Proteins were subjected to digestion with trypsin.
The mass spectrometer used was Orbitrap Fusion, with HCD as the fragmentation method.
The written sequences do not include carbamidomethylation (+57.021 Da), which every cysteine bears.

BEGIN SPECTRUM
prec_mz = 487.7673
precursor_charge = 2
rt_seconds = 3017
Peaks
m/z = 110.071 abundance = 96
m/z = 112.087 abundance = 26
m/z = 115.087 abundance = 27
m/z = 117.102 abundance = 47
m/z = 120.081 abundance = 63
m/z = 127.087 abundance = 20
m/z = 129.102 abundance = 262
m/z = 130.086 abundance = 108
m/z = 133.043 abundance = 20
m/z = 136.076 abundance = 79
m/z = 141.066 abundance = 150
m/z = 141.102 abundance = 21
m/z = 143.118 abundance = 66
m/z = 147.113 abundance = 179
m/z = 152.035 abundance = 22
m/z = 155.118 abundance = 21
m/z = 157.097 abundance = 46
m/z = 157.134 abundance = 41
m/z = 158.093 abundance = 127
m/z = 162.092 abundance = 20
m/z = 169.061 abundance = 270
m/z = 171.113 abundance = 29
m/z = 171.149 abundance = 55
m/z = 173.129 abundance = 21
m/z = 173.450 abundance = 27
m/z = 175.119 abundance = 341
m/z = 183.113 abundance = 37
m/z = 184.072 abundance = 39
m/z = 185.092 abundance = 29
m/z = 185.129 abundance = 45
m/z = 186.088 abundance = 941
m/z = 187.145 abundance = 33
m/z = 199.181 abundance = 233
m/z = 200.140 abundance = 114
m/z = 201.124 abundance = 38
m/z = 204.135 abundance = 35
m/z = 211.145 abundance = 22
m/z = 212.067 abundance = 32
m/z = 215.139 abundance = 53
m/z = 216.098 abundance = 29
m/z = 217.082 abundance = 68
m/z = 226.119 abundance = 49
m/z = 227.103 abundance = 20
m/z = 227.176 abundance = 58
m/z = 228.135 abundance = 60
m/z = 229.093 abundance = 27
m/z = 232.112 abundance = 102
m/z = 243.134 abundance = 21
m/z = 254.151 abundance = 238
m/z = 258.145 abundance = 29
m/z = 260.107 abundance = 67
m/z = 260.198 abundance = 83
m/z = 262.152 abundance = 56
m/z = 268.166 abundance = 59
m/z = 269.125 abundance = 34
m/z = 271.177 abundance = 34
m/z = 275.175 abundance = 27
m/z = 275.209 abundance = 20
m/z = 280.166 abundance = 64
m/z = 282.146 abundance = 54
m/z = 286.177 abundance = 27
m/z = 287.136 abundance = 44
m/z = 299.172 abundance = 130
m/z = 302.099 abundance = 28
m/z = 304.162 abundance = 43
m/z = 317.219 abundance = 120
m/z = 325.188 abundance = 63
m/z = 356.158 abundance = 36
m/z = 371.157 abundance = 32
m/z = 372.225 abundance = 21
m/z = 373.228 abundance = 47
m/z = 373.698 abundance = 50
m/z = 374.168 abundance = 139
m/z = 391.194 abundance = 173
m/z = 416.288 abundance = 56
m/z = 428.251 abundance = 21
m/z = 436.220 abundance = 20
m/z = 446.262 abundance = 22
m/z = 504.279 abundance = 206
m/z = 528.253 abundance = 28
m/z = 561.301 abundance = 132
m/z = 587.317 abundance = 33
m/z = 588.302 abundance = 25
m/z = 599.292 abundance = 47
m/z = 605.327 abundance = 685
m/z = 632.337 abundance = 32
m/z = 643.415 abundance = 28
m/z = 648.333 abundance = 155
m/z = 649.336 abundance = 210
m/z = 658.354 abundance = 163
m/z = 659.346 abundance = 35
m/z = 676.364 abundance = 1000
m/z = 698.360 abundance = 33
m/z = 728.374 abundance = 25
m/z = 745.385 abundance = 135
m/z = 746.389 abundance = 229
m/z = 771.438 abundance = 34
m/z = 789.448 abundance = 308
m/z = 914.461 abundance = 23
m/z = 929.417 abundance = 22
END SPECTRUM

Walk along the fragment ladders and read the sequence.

The precursor's neutral mass is 973.520 Da, given m/z 487.7673 and charge 2+.

y series | from C-terminus | start H2O + H+ (19.018):
y1 175.119: +156.101 = R
y2 304.162: +129.043 = E
y3 391.194: +87.032 = S
y4 504.279: +113.085 = L/I
y5 605.327: +101.048 = T
y6 676.364: +71.037 = A
y7 789.448: +113.084 = L/I
Final y -> MH+: 185.08 = perhaps A + N, or G + Q (order unknown)

b series | from N-terminus | start H+ (1.007):
b2 186.088: +185.081 = perhaps A + N, or G + Q (order unknown)
b3 299.172: +113.084 = L/I

Combined: {185.081}LATLSER. These steps give only the mass of each gap. L is written for L/I.

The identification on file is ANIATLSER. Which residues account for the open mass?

185.081 Da is AN, whose residues add up to 185.080.
Whole peptide: calculated 973.519 Da, measured 973.520.

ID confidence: confident
Peaks accounted for:
immonium R-NH3 112.087
int. IA-CO 157.134
a2 158.093
b2-NH3 169.061
int. LS-CO 173.129
y1 175.119
int. LS-H2O 183.113
int. IA 185.129
b2 186.088
int. TL-CO 187.145
int. NI-CO 200.140
int. LS 201.124
int. TL 215.139
int. SE 217.082
int. NI 228.135
int. IAT-H2O 268.166
a3 271.177
b3-NH3 282.146
int. IAT 286.177
y2-NH3 287.136
b3 299.172
y2 304.162
y3-NH3 374.168
y3 391.194
y4 504.279
y5-H2O 587.317
y5-NH3 588.302
y5 605.327
y6-H2O 658.354
y6 676.364
y7-H2O 771.438
y7 789.448